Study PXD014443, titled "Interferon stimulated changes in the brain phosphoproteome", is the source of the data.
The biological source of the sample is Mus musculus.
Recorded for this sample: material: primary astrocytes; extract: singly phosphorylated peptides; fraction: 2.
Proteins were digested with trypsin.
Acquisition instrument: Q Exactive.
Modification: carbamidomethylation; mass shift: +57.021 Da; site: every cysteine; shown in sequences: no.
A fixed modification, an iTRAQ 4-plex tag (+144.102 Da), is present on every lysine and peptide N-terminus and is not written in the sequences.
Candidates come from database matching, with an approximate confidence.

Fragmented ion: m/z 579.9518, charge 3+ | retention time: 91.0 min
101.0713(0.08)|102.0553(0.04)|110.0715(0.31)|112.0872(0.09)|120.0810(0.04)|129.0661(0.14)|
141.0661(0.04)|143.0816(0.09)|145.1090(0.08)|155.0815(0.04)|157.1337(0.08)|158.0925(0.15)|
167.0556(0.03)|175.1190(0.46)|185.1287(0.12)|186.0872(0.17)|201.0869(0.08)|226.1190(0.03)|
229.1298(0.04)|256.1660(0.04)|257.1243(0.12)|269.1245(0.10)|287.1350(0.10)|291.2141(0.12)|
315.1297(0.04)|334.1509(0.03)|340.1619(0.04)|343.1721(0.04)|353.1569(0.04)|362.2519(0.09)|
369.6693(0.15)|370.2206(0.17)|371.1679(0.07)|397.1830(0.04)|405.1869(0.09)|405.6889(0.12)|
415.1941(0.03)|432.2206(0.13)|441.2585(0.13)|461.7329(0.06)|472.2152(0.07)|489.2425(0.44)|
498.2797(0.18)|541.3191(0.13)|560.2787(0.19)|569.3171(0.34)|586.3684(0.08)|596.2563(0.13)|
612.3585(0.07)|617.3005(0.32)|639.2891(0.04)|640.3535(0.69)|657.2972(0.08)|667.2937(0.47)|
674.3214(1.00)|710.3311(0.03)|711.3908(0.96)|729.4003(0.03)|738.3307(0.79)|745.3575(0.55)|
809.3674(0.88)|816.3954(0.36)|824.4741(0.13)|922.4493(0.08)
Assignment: VGS(ph)AGAAALAAGGAGGAER
Assignment confidence: 99%
Modified residues: phosphorylation on S3; Elemental formula: C65[13C]3H117N23[15N]O27P; Error: +0.4 ppm; Matched intensity: 84%; Backbone bonds with an ion: 12 of 18; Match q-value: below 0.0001; Protein match: Cytoplasmic dynein 2 intermediate chain 2 (Dync2i2, Q5U4F6); Protein's organism: Mus musculus; Precursor neutral mass: 1736.834 Da
Identified fragments: 674.3214 y8 | 711.3908 b8-H3PO4 | 809.3674 b8 | 738.3307 b7 | 640.3535 b7-H3PO4 | 745.3575 y9 | 667.2937 b6 | 175.1190 y1 | 489.2425 y5 | 816.3954 y10 | 569.3171 b6-H3PO4 | 617.3005 y7 | 560.2787 y6 | 498.2797 b5-H3PO4 | 186.0872 int AGG | 370.2206 b3-H3PO4 | 158.0925 y1-NH3 | 129.0661 int AG | 432.2206 y4 | 824.4741 b9-H3PO4 | 441.2585 b4-H3PO4 | 596.2563 b5 | 257.1243 int AAGG | 185.1287 int AL | 287.1350 y2-NH3 | 112.0872 immonium R-NH3 | 143.0816 int AA | 201.0869 int AE | 145.1090 whole tag | 157.1337 int AL-CO | 657.2972 y8-NH3 | 922.4493 b9 | 101.0713 int AG-CO | 472.2152 y5-NH3 | 256.1660 int AAL | 315.1297 int GGAE | 102.0553 immonium E | 710.3311 a7 | 415.1941 y4-NH3